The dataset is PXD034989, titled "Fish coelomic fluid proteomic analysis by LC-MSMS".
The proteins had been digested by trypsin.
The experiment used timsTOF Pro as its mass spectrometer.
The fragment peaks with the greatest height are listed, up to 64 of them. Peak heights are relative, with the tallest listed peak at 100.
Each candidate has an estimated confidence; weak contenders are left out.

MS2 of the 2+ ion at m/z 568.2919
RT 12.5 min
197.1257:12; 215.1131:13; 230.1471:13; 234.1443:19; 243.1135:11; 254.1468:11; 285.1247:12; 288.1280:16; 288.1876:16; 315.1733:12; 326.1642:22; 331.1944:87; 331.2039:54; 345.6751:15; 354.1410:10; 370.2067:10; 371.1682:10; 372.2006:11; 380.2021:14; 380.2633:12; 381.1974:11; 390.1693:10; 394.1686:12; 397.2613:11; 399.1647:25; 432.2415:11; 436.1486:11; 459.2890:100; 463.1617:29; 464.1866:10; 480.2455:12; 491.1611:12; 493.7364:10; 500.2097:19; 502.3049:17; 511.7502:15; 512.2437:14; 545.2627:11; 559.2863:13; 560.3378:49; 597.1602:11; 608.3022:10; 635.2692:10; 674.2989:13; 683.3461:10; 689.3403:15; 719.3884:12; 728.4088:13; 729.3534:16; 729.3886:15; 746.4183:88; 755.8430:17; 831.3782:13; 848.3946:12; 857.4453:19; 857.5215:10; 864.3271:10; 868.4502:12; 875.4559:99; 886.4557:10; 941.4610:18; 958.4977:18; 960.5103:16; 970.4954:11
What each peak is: y2 = 234.1443, y3 = 331.1944, y4 = 459.2890, y4++ = 230.1471, y5 = 560.3378, y6 = 746.4183, y7 = 875.4559, y8++ = 511.7502, b3 = 390.1693, y6-H2O = 728.4088, y6-NH3 = 729.3886, y7-H2O = 857.4453, y8-CH4SO = 958.4977, b2-CH4SO = 197.1257, b2-H2O = 243.1135, parent-H2O++ = 559.2863, M[Oxidation]EW internal = 463.1617
Potential peptides:
1. LM[Oxidation]EWTKPSK (50%)
2. IM[Oxidation]EWTKPSK (50%)
Leucine and isoleucine cannot be told apart here.
Precursor neutral mass: 1134.569 Da